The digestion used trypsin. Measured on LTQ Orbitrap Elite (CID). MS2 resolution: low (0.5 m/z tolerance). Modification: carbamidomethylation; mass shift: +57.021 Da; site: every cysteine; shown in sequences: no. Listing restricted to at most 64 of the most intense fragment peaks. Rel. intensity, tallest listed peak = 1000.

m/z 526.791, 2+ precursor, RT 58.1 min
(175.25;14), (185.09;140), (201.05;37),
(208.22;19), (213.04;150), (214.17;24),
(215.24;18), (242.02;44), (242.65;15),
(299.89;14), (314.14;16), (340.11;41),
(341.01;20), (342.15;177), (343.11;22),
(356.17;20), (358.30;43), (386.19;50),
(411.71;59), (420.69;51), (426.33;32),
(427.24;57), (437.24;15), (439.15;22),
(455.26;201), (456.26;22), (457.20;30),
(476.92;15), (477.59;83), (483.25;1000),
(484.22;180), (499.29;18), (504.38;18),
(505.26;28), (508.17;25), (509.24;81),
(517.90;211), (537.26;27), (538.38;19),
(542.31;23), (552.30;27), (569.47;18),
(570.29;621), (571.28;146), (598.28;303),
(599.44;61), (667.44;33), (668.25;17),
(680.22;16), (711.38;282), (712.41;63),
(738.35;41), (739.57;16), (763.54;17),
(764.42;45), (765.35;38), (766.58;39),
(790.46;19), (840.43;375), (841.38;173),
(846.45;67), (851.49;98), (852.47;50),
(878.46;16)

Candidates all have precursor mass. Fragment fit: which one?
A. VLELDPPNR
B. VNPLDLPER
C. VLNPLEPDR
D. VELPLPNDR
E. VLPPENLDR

VLELDPPNR, labeled A. Number of matched b and y ions: 18 for A, 5 for B, 8 for C, 9 for D and 7 for E.

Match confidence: 99%
Ion assignments: {"y3": 386.19, "y4": 483.25, "y5": 598.28, "y6": 711.38, "y6^2": 356.17, "y7": 840.43, "y7^2": 420.69, "y8^2": 477.59, "b2": 213.04, "b3": 342.15, "b4": 455.26, "b5": 570.29, "b6": 667.44, "b7": 764.42, "b8": 878.46, "b5-H2O": 552.30, "a2": 185.09, "a4": 427.24, "a5": 542.31, "prec-H2O^2": 517.90, "b4 iso1": 456.26, "y4 iso1": 484.22, "b5 iso1": 571.28, "y5 iso1": 599.44, "b6 iso1": 668.25, "y6 iso1": 712.41, "y7 iso1": 841.38}